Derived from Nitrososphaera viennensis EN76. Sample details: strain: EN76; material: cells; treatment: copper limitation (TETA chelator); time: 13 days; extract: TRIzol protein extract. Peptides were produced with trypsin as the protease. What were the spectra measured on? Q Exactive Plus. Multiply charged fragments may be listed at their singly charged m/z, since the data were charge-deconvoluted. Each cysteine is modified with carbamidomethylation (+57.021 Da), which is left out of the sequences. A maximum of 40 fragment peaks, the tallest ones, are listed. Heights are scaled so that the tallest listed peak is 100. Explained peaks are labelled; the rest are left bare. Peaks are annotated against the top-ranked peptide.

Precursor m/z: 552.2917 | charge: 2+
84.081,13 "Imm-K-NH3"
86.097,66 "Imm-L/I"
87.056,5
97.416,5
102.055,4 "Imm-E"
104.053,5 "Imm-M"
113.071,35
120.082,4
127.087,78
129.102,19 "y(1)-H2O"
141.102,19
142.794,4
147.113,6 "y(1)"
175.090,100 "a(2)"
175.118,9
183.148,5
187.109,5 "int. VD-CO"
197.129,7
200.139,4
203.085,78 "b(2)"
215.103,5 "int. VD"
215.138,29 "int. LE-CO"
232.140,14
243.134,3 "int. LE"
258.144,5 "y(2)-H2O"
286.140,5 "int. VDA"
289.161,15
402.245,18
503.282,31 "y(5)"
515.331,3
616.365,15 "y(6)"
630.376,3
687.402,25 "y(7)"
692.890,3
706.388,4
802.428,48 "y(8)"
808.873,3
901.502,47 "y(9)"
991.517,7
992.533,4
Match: AMVDAIGGLEK (secure)
Mass error: -0.4 ppm
Explained intensity: 67%
Bonds covered: 6 of 10
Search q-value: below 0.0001
Source protein: Putative translin family protein (NVIE_012250, A0A060HIW3)
Position in protein: 196-206
Protein's organism: Nitrososphaera viennensis
Neutral mass: 1102.569 Da
Stretches of unproven order: A1-M2, G7-E10